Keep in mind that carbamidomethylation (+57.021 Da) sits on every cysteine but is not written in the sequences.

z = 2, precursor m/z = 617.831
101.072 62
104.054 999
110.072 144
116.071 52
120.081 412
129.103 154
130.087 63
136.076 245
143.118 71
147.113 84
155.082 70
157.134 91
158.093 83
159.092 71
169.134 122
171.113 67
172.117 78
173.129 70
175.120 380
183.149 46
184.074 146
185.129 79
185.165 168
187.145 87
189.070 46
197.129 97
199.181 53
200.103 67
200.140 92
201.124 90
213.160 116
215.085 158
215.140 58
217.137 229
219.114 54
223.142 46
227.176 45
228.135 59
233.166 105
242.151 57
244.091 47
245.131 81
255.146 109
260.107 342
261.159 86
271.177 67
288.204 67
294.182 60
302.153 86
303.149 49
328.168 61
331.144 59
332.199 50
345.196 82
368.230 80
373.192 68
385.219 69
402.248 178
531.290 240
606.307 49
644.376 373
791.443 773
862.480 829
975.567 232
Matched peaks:
y1 +R	175.120
y2 +L	288.204
y3 +N	402.248
y4 +E	531.290
y5 +L	644.376
y6 +F	791.443
y7 +A	862.480
y8 +L	975.567
b3 +AGM	260.107
b4 +L	373.192
y1-17	158.093
y2-17	271.177
y3-17	385.219
a2	101.072
a4	345.196
internal LA-28	157.134
internal LA	185.129
internal GM	189.070
internal NL-28	200.140
internal ML-28	217.137
internal AF	219.114
internal NL	228.135
internal FL-28	233.166
internal ML	245.131
internal FL	261.159
internal GML	302.153
internal LAF	332.199
Imm-M	104.054
Imm-F	120.081
Interpretation: AGMLAFLENLR (prob. 99%)
Calculated mass: 1233.6540 Da
Intensity explained: 68%
Protein match: Myosin-2 (NCU01440, V5INB2)
Protein positions: 771-781
Protein's organism: Neurospora crassa
Measured neutral mass: 1233.647 Da
Order not shown by the fragments: A1-M3

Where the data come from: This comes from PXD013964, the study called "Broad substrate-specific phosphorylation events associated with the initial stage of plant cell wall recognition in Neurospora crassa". Sample species: Neurospora crassa. Recorded for this sample: strain: FGSC 2489; genotype: wild type; medium: Vogel's salts, pre-grown on 2% sucrose; treatment: cellobiose; dose: 0.5%; time: 2 minute. Enzymatic digestion was performed using trypsin. The measurements were made on Q Exactive.